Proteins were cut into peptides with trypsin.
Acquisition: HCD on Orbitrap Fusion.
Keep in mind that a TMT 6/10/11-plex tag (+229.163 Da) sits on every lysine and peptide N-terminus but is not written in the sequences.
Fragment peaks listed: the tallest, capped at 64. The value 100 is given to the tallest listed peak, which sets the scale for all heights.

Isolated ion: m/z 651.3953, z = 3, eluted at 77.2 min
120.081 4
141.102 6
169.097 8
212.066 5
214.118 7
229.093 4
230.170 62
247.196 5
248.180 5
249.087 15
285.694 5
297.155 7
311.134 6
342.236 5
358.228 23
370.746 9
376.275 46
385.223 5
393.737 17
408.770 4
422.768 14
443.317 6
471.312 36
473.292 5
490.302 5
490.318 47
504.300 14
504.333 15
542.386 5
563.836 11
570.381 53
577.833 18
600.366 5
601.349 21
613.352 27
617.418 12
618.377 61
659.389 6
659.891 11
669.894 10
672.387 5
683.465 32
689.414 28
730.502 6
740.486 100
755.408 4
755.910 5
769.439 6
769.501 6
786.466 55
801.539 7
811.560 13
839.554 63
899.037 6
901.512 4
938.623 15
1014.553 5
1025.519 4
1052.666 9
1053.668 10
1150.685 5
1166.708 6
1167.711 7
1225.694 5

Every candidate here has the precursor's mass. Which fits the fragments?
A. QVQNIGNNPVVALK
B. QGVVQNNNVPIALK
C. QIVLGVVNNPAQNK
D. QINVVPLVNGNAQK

Answer: C

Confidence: very strong, 99%
Identified fragments: 740.486 b5; 839.554 b6; 230.170 intact tag; 618.377 y3; 786.466 y5; 570.381 b3; 490.318 y2; 376.275 y1; 471.312 b2; 683.465 b4; 689.414 y4; 358.228 b1; 601.349 y3-NH3; 393.737 y5++; 938.623 b7; 811.560 a6; 1053.668 b8 isotope; 1052.666 b8; 169.097 int PA; 1167.711 b9 isotope; 297.155 int PAQ; 214.118 int VN; 141.102 int PA-CO; 769.439 y5-NH3; 443.317 a2; 1166.708 b9; 542.386 a3; 385.223 y5-NH3++; 473.292 y2-NH3; 1014.553 y7; 672.387 y4-NH3; 600.366 y3-H2O; 229.093 int NN